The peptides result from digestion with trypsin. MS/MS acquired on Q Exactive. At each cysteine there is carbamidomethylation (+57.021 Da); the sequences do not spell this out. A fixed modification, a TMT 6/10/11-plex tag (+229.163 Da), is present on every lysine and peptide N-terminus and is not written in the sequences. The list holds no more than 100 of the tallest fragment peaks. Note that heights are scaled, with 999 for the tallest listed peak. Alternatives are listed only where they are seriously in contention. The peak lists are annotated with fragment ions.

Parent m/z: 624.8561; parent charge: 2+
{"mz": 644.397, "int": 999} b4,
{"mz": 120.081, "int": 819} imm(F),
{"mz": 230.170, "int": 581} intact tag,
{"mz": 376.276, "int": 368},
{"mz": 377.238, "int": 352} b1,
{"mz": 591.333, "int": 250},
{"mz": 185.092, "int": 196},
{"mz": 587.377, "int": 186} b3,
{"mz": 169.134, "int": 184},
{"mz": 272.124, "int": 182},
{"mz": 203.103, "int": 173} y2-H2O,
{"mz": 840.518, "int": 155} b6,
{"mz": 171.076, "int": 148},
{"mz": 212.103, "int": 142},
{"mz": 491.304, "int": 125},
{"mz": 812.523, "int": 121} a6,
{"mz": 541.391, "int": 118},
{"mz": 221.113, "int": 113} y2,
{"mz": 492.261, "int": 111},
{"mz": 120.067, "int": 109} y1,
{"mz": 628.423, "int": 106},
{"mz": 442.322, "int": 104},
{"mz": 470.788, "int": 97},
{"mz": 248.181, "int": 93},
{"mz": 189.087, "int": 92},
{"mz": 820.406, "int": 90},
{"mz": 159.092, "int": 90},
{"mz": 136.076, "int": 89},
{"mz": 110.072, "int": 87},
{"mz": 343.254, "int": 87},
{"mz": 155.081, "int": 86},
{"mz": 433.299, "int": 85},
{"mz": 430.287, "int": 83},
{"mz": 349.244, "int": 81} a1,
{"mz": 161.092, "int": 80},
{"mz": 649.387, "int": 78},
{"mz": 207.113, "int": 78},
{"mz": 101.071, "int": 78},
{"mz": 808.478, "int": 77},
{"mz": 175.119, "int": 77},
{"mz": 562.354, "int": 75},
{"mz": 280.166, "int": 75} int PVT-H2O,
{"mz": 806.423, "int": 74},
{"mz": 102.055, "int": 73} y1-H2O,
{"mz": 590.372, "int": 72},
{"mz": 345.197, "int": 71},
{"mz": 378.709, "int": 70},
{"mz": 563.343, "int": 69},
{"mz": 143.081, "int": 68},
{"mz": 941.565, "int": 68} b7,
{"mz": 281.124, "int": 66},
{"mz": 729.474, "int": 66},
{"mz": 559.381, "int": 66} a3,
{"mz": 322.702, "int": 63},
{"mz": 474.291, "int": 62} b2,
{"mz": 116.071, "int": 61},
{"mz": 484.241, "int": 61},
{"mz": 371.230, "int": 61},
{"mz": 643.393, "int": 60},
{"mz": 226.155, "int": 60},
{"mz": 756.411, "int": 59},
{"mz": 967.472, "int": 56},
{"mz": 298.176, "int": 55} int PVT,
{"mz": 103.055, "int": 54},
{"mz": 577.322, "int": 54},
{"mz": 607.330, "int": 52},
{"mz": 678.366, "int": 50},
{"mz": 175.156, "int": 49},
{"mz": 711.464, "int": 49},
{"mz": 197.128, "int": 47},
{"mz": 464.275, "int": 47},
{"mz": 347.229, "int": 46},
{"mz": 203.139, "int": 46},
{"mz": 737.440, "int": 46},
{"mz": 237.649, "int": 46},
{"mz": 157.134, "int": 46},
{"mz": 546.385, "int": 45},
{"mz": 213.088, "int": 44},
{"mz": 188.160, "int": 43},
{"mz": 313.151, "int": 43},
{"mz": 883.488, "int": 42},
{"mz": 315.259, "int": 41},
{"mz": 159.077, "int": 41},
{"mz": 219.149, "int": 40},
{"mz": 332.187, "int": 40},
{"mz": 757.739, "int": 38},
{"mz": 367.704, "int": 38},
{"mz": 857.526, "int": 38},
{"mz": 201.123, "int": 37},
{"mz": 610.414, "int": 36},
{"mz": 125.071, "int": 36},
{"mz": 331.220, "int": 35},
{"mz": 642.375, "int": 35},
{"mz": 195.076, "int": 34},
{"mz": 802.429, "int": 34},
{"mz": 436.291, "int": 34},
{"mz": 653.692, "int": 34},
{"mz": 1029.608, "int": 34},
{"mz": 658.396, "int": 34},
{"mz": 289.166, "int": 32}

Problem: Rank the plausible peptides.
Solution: FPLGPVTSTT, very high